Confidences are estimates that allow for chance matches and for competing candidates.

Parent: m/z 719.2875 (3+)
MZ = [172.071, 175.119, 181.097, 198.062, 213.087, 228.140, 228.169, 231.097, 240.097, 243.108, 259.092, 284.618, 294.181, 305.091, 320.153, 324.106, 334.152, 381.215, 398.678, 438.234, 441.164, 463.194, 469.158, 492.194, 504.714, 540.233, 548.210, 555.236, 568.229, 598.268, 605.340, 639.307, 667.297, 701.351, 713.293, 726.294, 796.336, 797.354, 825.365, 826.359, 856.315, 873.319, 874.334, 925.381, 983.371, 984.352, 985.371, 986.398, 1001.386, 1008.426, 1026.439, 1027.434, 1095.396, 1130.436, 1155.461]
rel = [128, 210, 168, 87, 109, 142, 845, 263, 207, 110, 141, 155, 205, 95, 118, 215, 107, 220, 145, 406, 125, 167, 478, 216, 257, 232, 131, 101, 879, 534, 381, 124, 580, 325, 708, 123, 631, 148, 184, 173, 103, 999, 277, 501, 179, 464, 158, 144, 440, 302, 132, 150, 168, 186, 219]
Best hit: C(+57.02)GNHVVEETEQC(+57.02)DC(+57.02)GSFK (high, 99%)
Modified residues: carbamidomethylation on C1, carbamidomethylation on C12 and carbamidomethylation on C14; Chemical formula: C85H130N26O34S3; Calculated monoisotopic mass: 2154.8405 Da; Mass error: +0.1 ppm; Share of listed intensity explained: 70%; Bond coverage: 13 of 17; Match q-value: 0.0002; From protein: ADAM metallopeptidase domain 21 (LOC111770448, A0A3Q2HFC8); Location: 415-432; Protein's organism: Equus caballus; Precursor neutral mass: 2154.841 Da; Order not shown by the fragments: C1-H4, F17-K18
Assignments:
y2	294.18
y3	381.22
y4	438.23
y5	598.27
y6	713.29
y7	873.32
y8	1001.39
y9	1130.44
b4	469.16
b5	568.23
b5^2+	284.62
b6	667.30
b6^2+	334.15
b7	796.34
b7^2+	398.68
b8	925.38
b8^2+	463.19
b9	1026.44
b10	1155.46
y8-H2O	983.37
y8-NH3	984.35
y8-H2O^2+	492.19
b9-H2O	1008.43
b9-H2O^2+	504.71
a4	441.16
a5	540.23
a6	639.31
int GN	172.07
int ET-H2O	213.09
int ET	231.10
int EE	259.09
int C(+57.02)GS	305.09
b9 isotope	1027.43

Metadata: Species sampled: Equus caballus. Sample details: material: seminal plasma. Enzyme used for proteolysis: trypsin. Instrument and fragmentation method: Q Exactive HF, HCD.